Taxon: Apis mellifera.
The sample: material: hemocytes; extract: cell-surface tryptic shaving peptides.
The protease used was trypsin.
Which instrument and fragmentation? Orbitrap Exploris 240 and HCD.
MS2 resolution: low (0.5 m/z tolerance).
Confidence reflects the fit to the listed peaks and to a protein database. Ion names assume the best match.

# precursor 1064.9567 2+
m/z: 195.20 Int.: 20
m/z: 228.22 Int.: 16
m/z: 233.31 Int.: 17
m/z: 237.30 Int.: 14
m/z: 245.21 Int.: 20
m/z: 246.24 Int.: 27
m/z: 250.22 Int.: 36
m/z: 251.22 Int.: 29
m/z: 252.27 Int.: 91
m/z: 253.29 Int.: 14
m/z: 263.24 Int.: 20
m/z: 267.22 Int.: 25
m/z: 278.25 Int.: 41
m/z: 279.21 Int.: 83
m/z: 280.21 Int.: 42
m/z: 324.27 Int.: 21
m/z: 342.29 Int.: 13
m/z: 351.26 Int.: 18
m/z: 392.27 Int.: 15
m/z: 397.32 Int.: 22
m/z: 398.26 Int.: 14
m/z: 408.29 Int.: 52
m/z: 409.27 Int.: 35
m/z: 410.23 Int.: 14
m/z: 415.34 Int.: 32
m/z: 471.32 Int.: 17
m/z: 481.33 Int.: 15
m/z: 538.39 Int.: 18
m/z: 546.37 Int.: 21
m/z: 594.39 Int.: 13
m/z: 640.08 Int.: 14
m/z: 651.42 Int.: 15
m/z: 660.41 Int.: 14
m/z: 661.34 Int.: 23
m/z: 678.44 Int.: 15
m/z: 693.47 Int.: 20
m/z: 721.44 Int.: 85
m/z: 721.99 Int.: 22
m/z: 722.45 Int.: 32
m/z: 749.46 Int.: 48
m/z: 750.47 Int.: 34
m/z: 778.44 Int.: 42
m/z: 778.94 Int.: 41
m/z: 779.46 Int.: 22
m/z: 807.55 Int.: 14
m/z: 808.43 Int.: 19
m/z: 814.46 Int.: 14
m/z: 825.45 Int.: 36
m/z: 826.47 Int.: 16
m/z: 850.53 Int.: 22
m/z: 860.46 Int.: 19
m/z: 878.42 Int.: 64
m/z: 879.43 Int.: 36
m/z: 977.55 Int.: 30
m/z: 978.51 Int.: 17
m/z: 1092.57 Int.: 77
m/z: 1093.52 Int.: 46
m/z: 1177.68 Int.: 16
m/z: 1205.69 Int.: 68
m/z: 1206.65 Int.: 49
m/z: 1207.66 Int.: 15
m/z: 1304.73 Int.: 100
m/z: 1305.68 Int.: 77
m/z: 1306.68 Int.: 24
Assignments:
* 825.45 = y6
* 279.21 = b2
* 408.29 = b3
* 749.46 = b6
* 878.42 = b7
* 977.55 = b8
* 1092.57 = b9
* 1205.69 = b10
* 1304.73 = b11
* 778.44 = b13^2
* 263.24 = y2-NH3
* 807.55 = y6-H2O
* 808.43 = y6-NH3
* 594.39 = b5-H2O
* 860.46 = b7-H2O
* 850.53 = a7
* 1177.68 = a10
* 721.44 = a6 or b12^2
* 826.47 = y6+i
* 879.43 = b7+i
* 978.51 = b8+i
* 1093.52 = b9+i
* 1206.65 = b10+i
* 1305.68 = b11+i
Likeliest peptide: YDEFGHEVDLVHNYMNF (prob. 0.99)
Molecular formula: C97H129N23O30S | Theoretical neutral mass: 2127.8996 Da | Share of listed intensity explained: 52% | Backbone bonds with an ion: 9 of 16 | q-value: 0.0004 | Taxon: Apis mellifera | Measured neutral mass: 2127.899 Da | Termini: one end was not made by the enzyme | Order not fixed by the main ion series: Y1-D2, F4-H6, H12-N13, Y14-F17